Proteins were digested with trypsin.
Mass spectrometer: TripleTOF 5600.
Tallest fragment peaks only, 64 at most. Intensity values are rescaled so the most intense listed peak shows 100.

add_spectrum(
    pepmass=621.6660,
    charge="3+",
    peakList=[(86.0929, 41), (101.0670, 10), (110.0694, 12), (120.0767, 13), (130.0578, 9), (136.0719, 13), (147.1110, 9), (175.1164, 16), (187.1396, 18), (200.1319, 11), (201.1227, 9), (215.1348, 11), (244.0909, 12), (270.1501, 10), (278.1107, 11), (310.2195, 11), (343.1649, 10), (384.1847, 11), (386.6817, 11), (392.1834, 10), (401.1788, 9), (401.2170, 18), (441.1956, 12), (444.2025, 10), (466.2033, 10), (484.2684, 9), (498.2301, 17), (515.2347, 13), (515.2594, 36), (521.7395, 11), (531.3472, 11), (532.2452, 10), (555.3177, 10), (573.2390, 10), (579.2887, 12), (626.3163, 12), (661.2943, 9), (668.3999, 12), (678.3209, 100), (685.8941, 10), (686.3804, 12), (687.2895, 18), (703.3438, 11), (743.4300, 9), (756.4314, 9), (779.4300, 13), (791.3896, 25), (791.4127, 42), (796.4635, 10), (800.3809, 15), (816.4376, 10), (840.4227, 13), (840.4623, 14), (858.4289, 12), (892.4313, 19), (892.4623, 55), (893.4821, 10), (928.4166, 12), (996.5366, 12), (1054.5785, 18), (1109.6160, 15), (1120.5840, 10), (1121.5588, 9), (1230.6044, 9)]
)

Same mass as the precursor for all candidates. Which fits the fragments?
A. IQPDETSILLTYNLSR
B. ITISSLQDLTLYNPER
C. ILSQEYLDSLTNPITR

Answer: B
The counts of b and y ions that match are 1 for A, 9 for B and 1 for C.

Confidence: 0.99
Fragment ions: y1 (175.12) | y3 (401.22) | y4 (515.26) | y5 (678.32) | y6 (791.41) | y7 (892.46) | y9 (1120.58) | b2 (215.13) | b7 (743.43) | y3-NH3 (384.18) | y4-NH3 (498.23) | y5-NH3 (661.29) | y10-H2O (1230.60) | b5-H2O (484.27) | b8-H2O (840.46) | b10-H2O (1054.58)